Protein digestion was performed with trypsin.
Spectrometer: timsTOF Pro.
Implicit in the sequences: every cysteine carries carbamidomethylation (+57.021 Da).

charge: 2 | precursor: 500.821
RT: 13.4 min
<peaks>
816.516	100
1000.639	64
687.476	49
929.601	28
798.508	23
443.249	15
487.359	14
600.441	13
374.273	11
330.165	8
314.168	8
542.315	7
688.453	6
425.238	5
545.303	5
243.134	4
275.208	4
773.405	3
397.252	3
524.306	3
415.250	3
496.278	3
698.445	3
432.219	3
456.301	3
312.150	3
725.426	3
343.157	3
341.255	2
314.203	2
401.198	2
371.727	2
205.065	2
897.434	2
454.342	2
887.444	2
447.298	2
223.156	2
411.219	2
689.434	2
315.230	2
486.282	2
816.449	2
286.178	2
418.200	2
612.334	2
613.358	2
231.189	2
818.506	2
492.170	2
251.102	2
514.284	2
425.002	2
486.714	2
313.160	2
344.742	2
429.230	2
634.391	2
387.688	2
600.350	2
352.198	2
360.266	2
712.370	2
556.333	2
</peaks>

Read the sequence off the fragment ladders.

A neutral mass of 999.627 Da follows from the precursor at m/z 500.821 with charge 2+.

y series, C-terminal end first, starting from the mass of water plus a proton (19.018):
y2 275.208: +256.190 = possibly K + K
y3 374.273: +99.065 = V
y4 487.359: +113.086 = L/I
y5 600.441: +113.082 = L/I
y6 687.476: +87.035 = S
y7 816.516: +129.040 = E
y8 929.601: +113.085 = L/I
Intact peptide (MH+) less the final y ion: 71.03 = A

The b ladder begins at 1.007 (a proton) and is read from the N-terminus:
b 314.168: +313.161 = an unread stretch
b 401.198: +87.030 = S
b 514.284: +113.086 = L/I

What the steps support is ALESLLV{256.190}; they leave the rest open. Read L as L or I.

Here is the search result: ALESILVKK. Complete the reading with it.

KK accounts for the 256.190 gap (calc. 256.190).
The whole peptide comes to 999.633 Da, against 999.627 measured.

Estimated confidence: 0.99
Fragment assignments:
- internal-LE, 243.13
- y2, 275.21
- a3, 286.18
- b3, 314.17
- internal-LES, 330.17
- internal-LVK, 341.26
- y3, 374.27
- b4, 401.20
- internal-LESI, 443.25
- y8-H2O^2, 456.30
- y4, 487.36
- b5-H2O, 496.28
- b5, 514.28
- y5, 600.44
- y6, 687.48
- y7-H2O, 798.51
- y7, 816.52
- y8, 929.60
- p, 1000.64